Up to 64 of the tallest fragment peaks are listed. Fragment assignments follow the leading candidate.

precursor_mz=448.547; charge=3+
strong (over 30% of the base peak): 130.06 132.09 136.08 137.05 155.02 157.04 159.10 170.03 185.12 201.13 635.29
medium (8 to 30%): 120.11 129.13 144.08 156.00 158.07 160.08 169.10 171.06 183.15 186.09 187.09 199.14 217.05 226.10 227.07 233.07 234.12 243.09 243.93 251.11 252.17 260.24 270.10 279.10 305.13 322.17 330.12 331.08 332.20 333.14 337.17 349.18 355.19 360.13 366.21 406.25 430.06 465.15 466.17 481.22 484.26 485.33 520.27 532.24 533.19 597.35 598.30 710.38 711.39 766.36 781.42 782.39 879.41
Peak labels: {"136.08": "imm. Y", "137.05": "y1-H2O", "155.02": "y1", "159.10": "imm. W", "270.10": "y2", "322.17": "a2", "355.19": "b5^2", "406.25": "y3", "465.15": "b3", "520.27": "y4", "635.29": "y5", "766.36": "y6", "879.41": "y7"}
Assignment: WYDLMDNK[+8.0142]DK[+8.0142]
Confidence: confident
PTMs: a heavy SILAC label on K8 and a heavy SILAC label on K10
Calculated mass: 1342.6198 Da
Intensity explained: 31%
From protein: Extended synaptotagmin-1 (ESYT1, Q9BSJ8)
Residues: 1092-1101
Residues whose order the peaks leave open: W1-D3

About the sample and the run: Organism: Homo sapiens. Spectra were acquired on Orbitrap Fusion. Fragment masses are of low resolution, good to about 0.5 m/z.